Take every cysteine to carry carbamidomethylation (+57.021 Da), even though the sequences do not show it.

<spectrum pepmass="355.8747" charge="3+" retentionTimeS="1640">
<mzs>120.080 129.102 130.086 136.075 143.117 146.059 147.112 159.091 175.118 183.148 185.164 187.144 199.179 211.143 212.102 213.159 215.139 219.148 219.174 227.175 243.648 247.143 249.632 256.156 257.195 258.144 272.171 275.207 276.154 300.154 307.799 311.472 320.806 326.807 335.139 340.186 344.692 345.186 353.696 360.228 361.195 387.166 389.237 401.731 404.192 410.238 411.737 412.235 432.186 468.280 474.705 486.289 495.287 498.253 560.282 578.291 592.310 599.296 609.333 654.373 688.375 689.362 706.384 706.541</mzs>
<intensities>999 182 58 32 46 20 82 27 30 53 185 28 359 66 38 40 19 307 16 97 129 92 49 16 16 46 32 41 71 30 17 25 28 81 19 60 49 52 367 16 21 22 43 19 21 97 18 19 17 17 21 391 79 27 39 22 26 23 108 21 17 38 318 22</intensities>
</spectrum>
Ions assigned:
147.112	y1
275.207	y2
495.287	y4
609.333	y5
706.384	y6
353.696	y6^2
410.238	y7^2
247.143	b2
360.228	b3
129.102	y1-18
130.086	y1-17
257.195	y2-18
592.310	y5-17
689.362	y6-17
345.186	y6-17^2
219.148	a2
183.148	internal LP-28
185.164	internal VL-28
211.143	internal LP
212.102	internal PN
213.159	internal VL
432.186	internal PNGY
560.282	internal PNGYK
120.080	imm(F)
136.075	imm(Y)
Possible sequences:
- FVLPNGYKK (0.99)
Modifications: none
Elemental formula: C52H80N12O12
Precursor error: +0.4 ppm
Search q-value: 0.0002
Source protein: 60S ribosomal protein L32 (rpl-32, Q22716)
Position in protein: 67-75
Neutral mass: 1064.602 Da

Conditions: The biological material was derived from Caenorhabditis elegans. Recorded for this sample: material: embryos; treatment: heat stress (26 °C); extract: GFP-Trap immunoprecipitation. Protease used: trypsin. MS/MS on Orbitrap Exploris 480, fragmentation by HCD.